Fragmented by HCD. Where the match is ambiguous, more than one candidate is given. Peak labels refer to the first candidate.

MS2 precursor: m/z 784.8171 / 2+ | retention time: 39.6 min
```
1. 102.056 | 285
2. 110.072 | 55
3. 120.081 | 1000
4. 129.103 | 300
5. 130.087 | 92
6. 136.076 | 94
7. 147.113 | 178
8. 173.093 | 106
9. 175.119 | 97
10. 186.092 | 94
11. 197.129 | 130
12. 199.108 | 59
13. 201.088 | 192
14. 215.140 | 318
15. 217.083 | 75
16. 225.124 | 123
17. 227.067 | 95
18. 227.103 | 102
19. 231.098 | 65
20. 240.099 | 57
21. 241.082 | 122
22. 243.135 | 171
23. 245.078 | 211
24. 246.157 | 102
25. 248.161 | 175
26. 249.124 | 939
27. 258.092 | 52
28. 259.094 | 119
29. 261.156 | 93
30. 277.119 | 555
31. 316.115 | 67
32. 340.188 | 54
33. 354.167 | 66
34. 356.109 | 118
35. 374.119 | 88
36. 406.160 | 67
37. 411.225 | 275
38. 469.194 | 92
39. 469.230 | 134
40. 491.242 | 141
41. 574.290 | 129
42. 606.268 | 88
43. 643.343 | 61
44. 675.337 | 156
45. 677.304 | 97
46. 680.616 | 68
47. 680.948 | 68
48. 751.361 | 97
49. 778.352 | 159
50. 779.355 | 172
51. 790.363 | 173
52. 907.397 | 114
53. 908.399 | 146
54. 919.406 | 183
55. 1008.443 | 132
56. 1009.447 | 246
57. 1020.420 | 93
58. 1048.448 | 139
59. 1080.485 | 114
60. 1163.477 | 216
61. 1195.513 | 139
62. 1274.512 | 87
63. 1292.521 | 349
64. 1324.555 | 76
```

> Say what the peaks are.
102.056 -> immonium E | 120.081 -> immonium F | 129.103 -> y1-18 | 130.087 -> y1-17 | 136.076 -> immonium Y | 147.113 -> y1 | 217.083 -> internal DT | 227.067 -> internal ED-18 | 231.098 -> internal EE-28 | 241.082 -> internal EE-18 | 245.078 -> internal ED | 248.161 -> y2 | 249.124 -> a2 | 259.094 -> internal EE | 277.119 -> b2 | 356.109 -> internal EED-18 | 374.119 -> internal EED | 406.160 -> b3 | 411.225 -> y3 | 574.290 -> y4 | 675.337 -> y5 | 790.363 -> y6 | 919.406 -> y7 | 1048.448 -> y8 | 1163.477 -> y9 | 1274.512 -> y10-18 | 1292.521 -> y10

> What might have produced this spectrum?
FEEDEEDTYYTK
Conf.: 99%

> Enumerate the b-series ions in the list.
b2 and b3.

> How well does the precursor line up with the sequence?
The m/z calculates to 784.8174, so the error is -0.4 ppm.

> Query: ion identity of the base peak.
The ion at m/z 120.081 is immonium F, corresponding to the immonium ion of phenylalanine.

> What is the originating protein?
Regulator of nonsense transcripts 1 (UPF1, Q92900), residues 105 to 116.